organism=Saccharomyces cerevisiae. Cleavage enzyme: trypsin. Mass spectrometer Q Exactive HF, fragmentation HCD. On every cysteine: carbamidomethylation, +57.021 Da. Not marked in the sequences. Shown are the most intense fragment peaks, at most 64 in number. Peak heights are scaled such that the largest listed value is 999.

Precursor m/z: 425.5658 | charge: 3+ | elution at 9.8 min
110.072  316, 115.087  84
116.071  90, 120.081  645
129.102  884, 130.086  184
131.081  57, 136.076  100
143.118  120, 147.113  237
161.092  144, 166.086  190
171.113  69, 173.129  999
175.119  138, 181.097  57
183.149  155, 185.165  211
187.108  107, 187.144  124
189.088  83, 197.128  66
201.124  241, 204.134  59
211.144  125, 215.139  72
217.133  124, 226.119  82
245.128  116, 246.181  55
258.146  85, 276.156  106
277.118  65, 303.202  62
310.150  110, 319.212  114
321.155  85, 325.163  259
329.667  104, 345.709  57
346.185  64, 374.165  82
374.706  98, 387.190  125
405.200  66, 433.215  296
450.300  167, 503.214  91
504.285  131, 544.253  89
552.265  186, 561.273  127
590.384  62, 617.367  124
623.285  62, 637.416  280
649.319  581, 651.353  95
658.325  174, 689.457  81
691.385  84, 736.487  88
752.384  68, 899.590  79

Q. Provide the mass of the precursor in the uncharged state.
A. 1273.676 Da, from (m/z − 1.00728) × 3.

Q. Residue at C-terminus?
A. R, that is, arginine.

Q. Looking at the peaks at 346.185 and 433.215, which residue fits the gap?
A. Subtraction gives 87.030, which matches the residue mass of serine (S) (87.032).

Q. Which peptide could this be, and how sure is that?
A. KVEFIPQSGNR
Confidence: secure
Alternatives: nothing close

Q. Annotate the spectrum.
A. 175.12 y(1) +R; 346.19 y(3) +GN; 433.22 y(4) +S; 561.27 y(5) +Q; 658.33 y(6) +P; 329.67 y(6)(2+); 504.29 b(4); 617.37 b(5) +I; 544.25 y(5)-NH3; 321.16 y(6)-NH3(2+); 211.14 b(2)-NH3; 120.08 immonium F

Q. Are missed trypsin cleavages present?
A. The count is 1, after K1.

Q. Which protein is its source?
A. Cysteine--tRNA ligase (YNL247W, P53852), residues 46 to 56.

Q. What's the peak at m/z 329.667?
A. Identity of m/z 329.667: y(6)(2+) - the last 6 residues (PQSGNR), charge 2+.